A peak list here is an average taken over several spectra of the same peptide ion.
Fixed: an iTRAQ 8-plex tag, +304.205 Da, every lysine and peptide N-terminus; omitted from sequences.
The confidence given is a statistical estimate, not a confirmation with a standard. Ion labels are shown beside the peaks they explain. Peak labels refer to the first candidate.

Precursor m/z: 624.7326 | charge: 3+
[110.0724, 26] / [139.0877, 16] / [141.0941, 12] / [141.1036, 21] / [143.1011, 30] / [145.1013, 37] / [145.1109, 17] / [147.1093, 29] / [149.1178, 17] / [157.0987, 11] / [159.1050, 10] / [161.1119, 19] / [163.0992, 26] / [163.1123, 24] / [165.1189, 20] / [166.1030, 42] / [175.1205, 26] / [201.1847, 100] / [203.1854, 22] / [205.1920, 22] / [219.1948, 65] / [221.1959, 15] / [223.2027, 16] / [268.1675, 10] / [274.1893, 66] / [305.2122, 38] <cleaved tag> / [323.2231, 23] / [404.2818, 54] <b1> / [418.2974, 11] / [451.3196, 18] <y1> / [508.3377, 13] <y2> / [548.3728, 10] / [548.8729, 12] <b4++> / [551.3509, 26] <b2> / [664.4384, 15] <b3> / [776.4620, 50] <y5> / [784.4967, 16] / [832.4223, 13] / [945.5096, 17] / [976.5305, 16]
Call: VFIKPGNGK [high, 99%]
PTMs: only the fixed ones; Molecular formula: C66[13C]21H146N21[15N]3O20; Matched intensity: 22%; Backbone bonds with an ion: 6 of 8; Protein: Small ribosomal subunit protein uS9 (rpsI, P0A7X3); Residues the ladder does not order: P5-N7

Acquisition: Sample origin: Escherichia coli. The data were collected using HCD fragmentation.